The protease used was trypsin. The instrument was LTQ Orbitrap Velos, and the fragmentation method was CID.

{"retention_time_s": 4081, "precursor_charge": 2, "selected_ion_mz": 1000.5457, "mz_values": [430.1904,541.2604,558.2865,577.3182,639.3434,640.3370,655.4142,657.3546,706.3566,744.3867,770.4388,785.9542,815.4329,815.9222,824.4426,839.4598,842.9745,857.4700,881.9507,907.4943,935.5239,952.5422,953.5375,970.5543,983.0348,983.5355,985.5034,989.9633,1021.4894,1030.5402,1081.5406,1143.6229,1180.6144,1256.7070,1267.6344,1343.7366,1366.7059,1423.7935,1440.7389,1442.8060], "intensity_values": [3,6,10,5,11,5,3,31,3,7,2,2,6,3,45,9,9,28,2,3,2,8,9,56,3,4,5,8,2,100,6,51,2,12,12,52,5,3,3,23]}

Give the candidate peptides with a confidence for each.
VSENKVSIIPNLESETLK
Confidence: 0.99

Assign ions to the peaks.
y5	577.3182
y6	706.3566
y9	1030.5402
y10	1143.6229
y11	1256.7070
y12	1343.7366
y13	1442.8060
y14(2+)	785.9542
y15(2+)	842.9745
y16(2+)	907.4943
b4	430.1904
b5	558.2865
b6	657.3546
b7	744.3867
b8	857.4700
b9	970.5543
b5-NH3	541.2604
b6-H2O	639.3434
b8-H2O	839.4598
b9-H2O	952.5422
b9-H2O isotope	953.5375